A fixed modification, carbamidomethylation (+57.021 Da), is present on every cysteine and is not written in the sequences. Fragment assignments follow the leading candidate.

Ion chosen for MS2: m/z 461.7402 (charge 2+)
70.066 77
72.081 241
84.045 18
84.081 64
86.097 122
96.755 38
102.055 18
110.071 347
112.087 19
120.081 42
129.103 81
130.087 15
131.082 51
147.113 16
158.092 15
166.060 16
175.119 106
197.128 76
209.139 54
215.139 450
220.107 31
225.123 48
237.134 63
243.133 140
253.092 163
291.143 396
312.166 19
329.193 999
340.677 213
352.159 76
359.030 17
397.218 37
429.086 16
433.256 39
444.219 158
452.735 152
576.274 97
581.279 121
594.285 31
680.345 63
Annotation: y1 at 175.12, y3 at 329.19, y4 at 444.22, y5 at 581.28, y5++ at 291.14, y6 at 680.35, y6++ at 340.68, y7++ at 397.22, b2 at 243.13, b5 at 594.29, y1-NH3 at 158.09, y3-NH3 at 312.17, b2-H2O at 225.12, b5-H2O at 576.27, a1 at 102.06, a2 at 215.14, precursor-H2O++ at 452.74, int. VH-CO at 209.14, int. VH at 237.13, int. HD at 253.09, int. VHD at 352.16, imm(P) at 70.07, imm(V) at 72.08, imm(E-H2O) at 84.05, imm(L/I) at 86.10, imm(H) at 110.07, imm(R-NH3) at 112.09
Candidate: EIVHDPGR (99%)
Mods: none | Chemical formula: C39H63N13O13 | Error: -1.1 ppm | Intensity explained: 89% | Observed mass: 921.466 Da

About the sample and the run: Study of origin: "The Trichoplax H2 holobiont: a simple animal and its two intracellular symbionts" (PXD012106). Species sampled: Trichoplax sp. H2. Sample conditions: material: whole animals. The proteins were cleaved with trypsin. The measurements used Q Exactive as the mass spectrometer and HCD for fragmentation.